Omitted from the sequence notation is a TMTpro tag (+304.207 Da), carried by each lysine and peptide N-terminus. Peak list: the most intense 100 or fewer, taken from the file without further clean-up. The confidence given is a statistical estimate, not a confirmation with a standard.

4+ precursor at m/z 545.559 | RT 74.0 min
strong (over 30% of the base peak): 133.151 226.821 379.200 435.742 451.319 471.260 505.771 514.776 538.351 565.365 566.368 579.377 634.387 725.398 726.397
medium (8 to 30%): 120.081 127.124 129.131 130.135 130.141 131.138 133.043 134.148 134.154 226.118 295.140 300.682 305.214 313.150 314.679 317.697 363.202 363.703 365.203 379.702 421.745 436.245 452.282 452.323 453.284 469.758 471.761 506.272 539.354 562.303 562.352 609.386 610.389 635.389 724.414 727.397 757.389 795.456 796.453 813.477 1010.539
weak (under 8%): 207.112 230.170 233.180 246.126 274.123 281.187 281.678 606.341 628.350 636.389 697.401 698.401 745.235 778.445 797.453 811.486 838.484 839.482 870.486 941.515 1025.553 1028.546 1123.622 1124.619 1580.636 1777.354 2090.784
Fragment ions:
ion	m/z
y1	451.319
y2	579.377
y4	813.477
b2	628.350
b2^2	314.679
b3	757.389
b3^2	379.200
b4^2	435.742
b5	941.515
b5^2	471.260
b6	1028.546
b6^2	514.776
y2-NH3	562.352
y2-NH3^2	281.678
y4-NH3	796.453
b6-H2O	1010.539
b6-H2O^2	505.771
b7-H2O	1123.622
int(PQ)	226.118
int(PQS-H2O)	295.140
int(PQS)	313.150
imm F	120.081
intact tag	305.214
reporter	127.124
reporter	129.131
reporter	130.135
reporter	130.141
reporter	131.138
reporter	133.151
reporter	134.148
reporter	134.154
b3^2 M+1	379.702
b4^2 M+1	436.245
y1 M+1	452.323
b5^2 M+1	471.761
b6-H2O^2 M+1	506.272
y4-NH3 M+1	797.453
b7-H2O M+1	1124.619
Candidates:
1) WHEIASIPQSFQK (prob. 99%)
Modifications: only the fixed ones | Theoretical neutral mass: 2178.2083 Da | Backbone bonds with an ion: 8 of 12 | Protein: Outer membrane lipoprotein Blc (blc, Q6MH35) | Location: 37-49 | Stretches of unproven order: W1-H2, I7-Q9, S10-F11

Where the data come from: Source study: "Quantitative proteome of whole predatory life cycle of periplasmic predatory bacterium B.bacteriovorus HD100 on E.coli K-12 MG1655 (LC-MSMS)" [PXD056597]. The sample analysed here came from Bdellovibrio bacteriovorus HD100. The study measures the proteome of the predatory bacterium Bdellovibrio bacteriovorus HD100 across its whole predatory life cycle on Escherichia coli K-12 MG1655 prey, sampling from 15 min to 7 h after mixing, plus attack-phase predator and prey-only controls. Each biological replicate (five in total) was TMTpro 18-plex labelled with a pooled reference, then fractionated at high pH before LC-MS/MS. Recorded for this sample: strain: HD100 and K-12 MG1655; material: cell pellet; genotype: wild type; medium: Ca/HEPES buffer. The proteins had been digested by trypsin. Source instrument: Orbitrap Fusion Lumos.